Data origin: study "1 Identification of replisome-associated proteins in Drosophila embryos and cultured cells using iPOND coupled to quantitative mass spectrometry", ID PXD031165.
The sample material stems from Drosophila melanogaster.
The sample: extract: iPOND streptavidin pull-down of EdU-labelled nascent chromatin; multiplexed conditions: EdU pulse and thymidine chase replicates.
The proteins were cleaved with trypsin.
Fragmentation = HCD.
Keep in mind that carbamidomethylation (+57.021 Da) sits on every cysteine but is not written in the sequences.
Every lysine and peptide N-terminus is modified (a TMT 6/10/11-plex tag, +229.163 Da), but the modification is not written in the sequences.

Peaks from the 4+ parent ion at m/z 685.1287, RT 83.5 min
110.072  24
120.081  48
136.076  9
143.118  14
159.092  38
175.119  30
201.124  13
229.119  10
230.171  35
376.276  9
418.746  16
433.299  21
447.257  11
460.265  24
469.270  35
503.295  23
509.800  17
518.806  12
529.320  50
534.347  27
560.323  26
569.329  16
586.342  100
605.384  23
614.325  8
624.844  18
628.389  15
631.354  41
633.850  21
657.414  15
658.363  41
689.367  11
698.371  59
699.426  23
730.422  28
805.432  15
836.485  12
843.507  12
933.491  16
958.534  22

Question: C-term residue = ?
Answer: Arginine, i.e. R.

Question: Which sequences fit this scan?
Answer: LQVEHTVTEEITGIDLVQSQIR
Posterior probability: 99%
Competing matches: none close

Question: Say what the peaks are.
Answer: imm H = 110.072 | y1 = 175.119 | internal-TV = 201.124 | internal-VE = 229.119 | tag ion = 230.171 | b5++ = 418.746 | b6-H2O++ = 460.265 | b6++ = 469.270 | y4 = 503.295 | b7-H2O++ = 509.800 | b7++ = 518.806 | b8-H2O++ = 560.323 | b8++ = 569.329 | y5-NH3 = 614.325 | b9-H2O++ = 624.844 | y5 = 631.354 | b9++ = 633.850 | b10-H2O++ = 689.367 | b10++ = 698.371 | b4 = 699.426 | y6 = 730.422 | b12++ = 805.432 | b5 = 836.485 | y7 = 843.507 | y8 = 958.534

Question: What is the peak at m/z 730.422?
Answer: Assignment for m/z 730.422: y6, i.e. the last 6 residues (VQSQIR), charge 1+.